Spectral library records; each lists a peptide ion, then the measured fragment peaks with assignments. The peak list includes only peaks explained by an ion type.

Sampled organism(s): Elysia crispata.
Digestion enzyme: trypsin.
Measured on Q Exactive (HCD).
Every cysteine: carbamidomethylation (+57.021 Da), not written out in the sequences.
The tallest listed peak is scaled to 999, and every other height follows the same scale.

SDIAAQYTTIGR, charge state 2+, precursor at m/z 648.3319
101.071 : 403 [imm Q]; 136.076 : 999 [imm Y]; 175.119 : 354 [y(1)]; 232.141 : 195 [y(2)];
316.150 : 317 [b(3)]; 547.325 : 182 [y(5)]; 710.374 : 392 [y(6)]; 909.481 : 337 [y(8)];
980.505 : 245 [y(9)]
Confidence: firm, 99%